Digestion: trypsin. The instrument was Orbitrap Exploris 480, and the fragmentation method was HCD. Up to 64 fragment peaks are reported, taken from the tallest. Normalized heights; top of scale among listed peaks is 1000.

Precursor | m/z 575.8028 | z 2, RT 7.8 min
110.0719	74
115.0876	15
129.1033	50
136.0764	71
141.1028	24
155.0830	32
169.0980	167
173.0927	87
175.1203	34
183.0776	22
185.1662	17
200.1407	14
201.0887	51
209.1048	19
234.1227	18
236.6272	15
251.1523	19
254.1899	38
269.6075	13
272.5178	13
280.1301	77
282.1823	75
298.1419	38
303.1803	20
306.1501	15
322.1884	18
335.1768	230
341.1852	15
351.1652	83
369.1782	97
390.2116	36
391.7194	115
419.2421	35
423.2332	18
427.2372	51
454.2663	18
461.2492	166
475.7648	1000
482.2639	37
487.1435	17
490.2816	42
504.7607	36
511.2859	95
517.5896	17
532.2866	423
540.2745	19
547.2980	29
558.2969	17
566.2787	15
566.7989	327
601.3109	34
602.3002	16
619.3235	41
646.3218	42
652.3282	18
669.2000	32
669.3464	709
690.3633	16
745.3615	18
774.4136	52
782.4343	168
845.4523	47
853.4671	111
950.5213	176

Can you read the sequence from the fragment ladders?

Converting the precursor at m/z 575.8028 (2+) to neutral mass gives 1149.591 Da.

y series, reading in from the C-terminus, initial value water plus a proton (19.018):
y1 175.1203: +156.1025 = R
y 303.1803: +128.0600 = tentatively Q, or A + G, order unknown
y 390.2116: +87.0313 = S
y 461.2492: +71.0376 = A
y 532.2866: +71.0374 = A
y 669.3464: +137.0598 = H
y 782.4343: +113.0879 = L/I
y 853.4671: +71.0328 = A
y 950.5213: +97.0542 = P
Taking the last y ion from MH+ leaves 200.08 = tentatively A + E, or C + P, order unknown

b fragments, read from the N-terminus, starting with one proton (1.007):
b2 201.0887: +200.0814 = tentatively A + E, or C + P, order unknown
b3 298.1419: +97.0532 = P
b4 369.1782: +71.0363 = A
b5 482.2639: +113.0857 = L/I
b6 619.3235: +137.0596 = H
b7 690.3633: +71.0398 = A

From these steps alone: (200.0814 Da)PALHAAS(128.0600 Da)R. L = Leu or Ile.

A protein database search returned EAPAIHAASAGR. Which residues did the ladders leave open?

200.0814: EA, 200.080 by calculation
128.0600: AG, 128.059 by calculation
Peptide mass: 1149.589 Da (calculated).

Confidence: 99%
Ions assigned:
475.7648 y10(2+)
669.3464 y7
532.2866 y6
566.7989 precursor-H2O(2+)
335.1768 y7(2+)
950.5213 y10
782.4343 y8
169.0980 internal AP
461.2492 y5
391.7194 y8(2+)
853.4671 y9
369.1782 b4
511.2859 y11(2+)
173.0927 a2
351.1652 b4-H2O
280.1301 b3-H2O
282.1823 internal PAI
110.0719 imm(H)
427.2372 y9(2+)
201.0887 b2
490.2816 internal PAIHA
619.3235 b6
298.1419 b3
482.2639 b5
390.2116 y4
419.2421 internal PAIH
175.1203 y1
601.3109 b6-H2O
141.1028 internal AP-CO
183.0776 b2-H2O
303.1803 y3
209.1048 internal HA
251.1523 internal IH
454.2663 a5
322.1884 internal AIH
690.3633 b7
341.1852 a4